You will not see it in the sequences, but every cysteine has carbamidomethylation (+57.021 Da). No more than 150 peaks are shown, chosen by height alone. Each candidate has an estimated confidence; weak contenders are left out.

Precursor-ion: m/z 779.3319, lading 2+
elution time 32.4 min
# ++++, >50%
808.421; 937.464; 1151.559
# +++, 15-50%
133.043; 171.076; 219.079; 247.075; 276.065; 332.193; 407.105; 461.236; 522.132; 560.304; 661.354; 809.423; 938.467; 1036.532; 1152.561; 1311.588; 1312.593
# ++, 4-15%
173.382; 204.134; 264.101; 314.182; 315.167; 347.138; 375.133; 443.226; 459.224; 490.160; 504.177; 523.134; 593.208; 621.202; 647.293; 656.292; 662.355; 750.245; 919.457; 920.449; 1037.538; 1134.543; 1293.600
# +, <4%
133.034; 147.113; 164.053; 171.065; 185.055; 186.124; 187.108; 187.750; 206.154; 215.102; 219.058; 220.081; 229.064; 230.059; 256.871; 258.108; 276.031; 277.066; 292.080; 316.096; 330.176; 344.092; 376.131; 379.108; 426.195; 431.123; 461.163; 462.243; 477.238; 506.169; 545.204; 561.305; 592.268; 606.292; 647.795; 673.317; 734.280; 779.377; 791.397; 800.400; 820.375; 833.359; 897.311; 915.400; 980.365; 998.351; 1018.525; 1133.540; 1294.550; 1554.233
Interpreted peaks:
133.043: imm C(cam)
147.113: y1
186.124: y2-H2O
187.108: y2-NH3
204.134: y2
215.102: internal-DV
219.079: a2
220.081: a2 iso1
229.064: b2-H2O
247.075: b2
258.108: internal-EQ
276.065: internal-CD
277.066: internal-CD iso1
292.080: internal-MC
314.182: y3-H2O
315.167: y3-NH3
332.193: y3
375.133: internal-CDV
379.108: a3
407.105: b3
443.226: y4-H2O
461.236: y4
462.243: y4 iso1
477.238: internal-VEFT
504.177: internal-CDVE
522.132: b4
523.134: b4 iso1
560.304: y5
561.305: y5 iso1
593.208: a5
621.202: b5
647.293: y11-H2O²⁺
647.795: y11-H2O²⁺ iso1
656.292: y11²⁺
661.354: y6
662.355: y6 iso1
750.245: b6
791.397: y7-NH3
808.421: y7
809.423: y7 iso1
897.311: b7
919.457: y8-H2O
937.464: y8
938.467: y8 iso1
998.351: b8
1018.525: y9-H2O
1036.532: y9
1037.538: y9 iso1
1133.540: y10-H2O
1151.559: y10
1152.561: y10 iso1
1311.588: y11
1312.593: y11 iso1
Peptide call: DMCDVEFTVEQGK
Estimated probability: 99%
Molecular formula: C64H100N16O25S2
Monoisotopic mass: 1556.6487 Da
Mass error: +0.4 ppm
Share of listed intensity explained: 86%
Backbone bonds with an ion: 11 of 12

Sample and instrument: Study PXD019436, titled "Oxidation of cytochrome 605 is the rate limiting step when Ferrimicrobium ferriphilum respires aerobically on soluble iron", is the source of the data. Origin (species): Ferrimicrobium acidiphilum DSM 19497. Enzymatic digestion was performed using trypsin. The instrument in this experiment was Orbitrap Fusion; ions were fragmented by HCD.